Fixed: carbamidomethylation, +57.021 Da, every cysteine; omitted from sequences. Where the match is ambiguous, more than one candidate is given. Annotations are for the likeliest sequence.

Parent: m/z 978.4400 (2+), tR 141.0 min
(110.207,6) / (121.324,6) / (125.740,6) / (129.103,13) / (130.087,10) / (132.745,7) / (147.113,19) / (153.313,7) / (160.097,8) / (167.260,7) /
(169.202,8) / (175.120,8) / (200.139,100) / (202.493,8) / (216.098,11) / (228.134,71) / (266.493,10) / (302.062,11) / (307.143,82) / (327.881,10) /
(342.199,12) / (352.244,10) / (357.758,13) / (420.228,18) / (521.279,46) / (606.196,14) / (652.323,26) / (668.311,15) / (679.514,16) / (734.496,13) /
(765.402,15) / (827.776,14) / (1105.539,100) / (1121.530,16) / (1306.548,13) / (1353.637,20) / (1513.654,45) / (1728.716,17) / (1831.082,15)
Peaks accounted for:
y9: 1105.539
a2: 200.139
y2: 307.143
b2: 228.134
y4: 521.279
y12: 1513.654
y5: 652.323
y11: 1353.637
y1: 147.113
y3: 420.228
y6: 765.402
y11-H2O++: 668.311
y1-H2O: 129.103
int. SQ: 216.098
y1-NH3: 130.087
Possible peptides:
1. NISQCM[Oxidation]TPDQLMTLCK (0.98)
Calculated mass: 1954.8621 Da
Precursor error: +1.7 ppm
Share of listed intensity explained: 70%
Bonds covered: 10 of 15
From protein: HEAT repeat-containing protein 3 (HEATR3, Q7Z4Q2)
Protein positions: 530-545
Taxon: Homo sapiens
Residues whose order the peaks leave open: N1-I2, S3-Q4, M6-T7, P8-Q10

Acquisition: Derived from Homo sapiens. Experimental condition: strain: HEK293T; material: cells; method: Q Exactive, data-dependent MS/MS. enzyme=trypsin. The data were collected using HCD fragmentation.